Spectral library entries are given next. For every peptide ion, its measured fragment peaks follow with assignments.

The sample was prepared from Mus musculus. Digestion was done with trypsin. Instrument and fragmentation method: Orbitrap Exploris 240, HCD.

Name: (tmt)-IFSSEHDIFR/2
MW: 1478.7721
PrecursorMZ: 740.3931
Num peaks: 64
110.0711 36 imm(H)
120.0806 13 imm(F)
133.0429 6
141.1021 6
158.0922 6 y1-NH3+
169.0970 6
175.1187 40 y1+
216.0976 8
230.1698 100 cleaved tag
253.0926 9 HD internal
283.1398 10
301.2431 5
305.1606 9 y2-NH3+
315.2589 23 a1+
322.1869 6 y2+
329.2383 15
343.2538 28 b1+
376.2752 23
435.2709 54 y3+
442.3224 27
463.3075 37
465.7478 11 b6++
481.7961 6
487.2667 7
490.3227 12 b2+
514.2563 6 b7-H2O++
523.2606 78 b7++
534.3441 29
541.3906 43
550.2981 6 y4+
556.1989 5
565.8052 7
577.3543 8 b3+
579.8036 7 b8++
601.3511 10
635.3919 43
640.4590 29
664.3852 8 b4+
687.3564 22 y5+
697.4799 32
703.2669 10
731.3838 7 parent-H2O++
748.4750 13
765.4346 8 a5+
783.5276 14
793.4291 36 b5+
811.5231 60
816.3454 6
903.4307 7 y7+
908.5082 6
930.4868 5 b6+
957.5197 5
979.6132 6
980.6150 8
990.4613 14 y8+
1045.5133 34 b7+
1137.5309 43 y9+
1250.6085 10
1305.6276 5
1307.6290 5
1321.6427 20
1322.6443 31
1324.6527 37
1325.6530 38
Probability: 0.99